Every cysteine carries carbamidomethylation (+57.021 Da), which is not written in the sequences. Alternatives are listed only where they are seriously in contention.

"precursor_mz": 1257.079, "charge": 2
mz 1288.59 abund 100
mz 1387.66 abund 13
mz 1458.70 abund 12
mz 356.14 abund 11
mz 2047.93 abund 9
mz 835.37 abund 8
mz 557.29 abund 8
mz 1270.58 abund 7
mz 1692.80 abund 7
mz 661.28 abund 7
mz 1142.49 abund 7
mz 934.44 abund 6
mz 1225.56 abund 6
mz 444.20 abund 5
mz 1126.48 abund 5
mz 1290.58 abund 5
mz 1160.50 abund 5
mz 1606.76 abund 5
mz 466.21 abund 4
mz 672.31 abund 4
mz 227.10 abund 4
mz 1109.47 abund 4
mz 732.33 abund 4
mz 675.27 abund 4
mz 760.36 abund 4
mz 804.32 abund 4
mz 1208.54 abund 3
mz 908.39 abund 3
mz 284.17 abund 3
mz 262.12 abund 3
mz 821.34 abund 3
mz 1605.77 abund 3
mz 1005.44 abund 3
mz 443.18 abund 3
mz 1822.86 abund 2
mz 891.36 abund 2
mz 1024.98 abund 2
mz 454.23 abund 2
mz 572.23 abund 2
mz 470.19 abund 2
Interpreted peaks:
  284.17 y2 +HK
  444.20 y3 +C
  557.29 y4 +L
  672.31 y5 +D
  835.37 y6 +Y
  934.44 y7 +V
  1288.59 y10 +PQE
  1387.66 y11 +V
  1458.70 y12 +A
  1605.77 y13 +F
  1692.80 y14 +S
  2047.93 y17 +PEE
  466.21 b4
  821.34 b7 +PEE
  1126.48 b10 +SFA
  1225.56 b11 +V
  1270.58 y10-H2O
  675.27 b6-NH3
  804.32 b7-NH3
  891.36 b8-NH3
  1208.54 b11-NH3
  227.10 internal-PE
  262.12 internal-FN
  356.14 internal-PEE
  443.18 internal-PEES
  454.23 internal-VPQE
  470.19 internal-NPEE
  661.28 internal-PEESFA
Leading candidate: FGFNPEESFAVPQEVYDLCHK
Confidence: 99%
Other contenders: none found
Mods: only the fixed ones
Elemental formula: C115H161N27O35S
Share of listed intensity explained: 85%
Source protein: Transketolase (SMACR_04018, A0A8S8ZPE7)
Precursor neutral mass: 2512.143 Da
Order taken from the database: F1-N4, P5-E7, P12-E14, H20-K21

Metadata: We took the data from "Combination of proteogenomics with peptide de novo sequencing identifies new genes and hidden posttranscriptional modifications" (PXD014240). Sample: Sordaria macrospora. The peptides result from digestion with trypsin.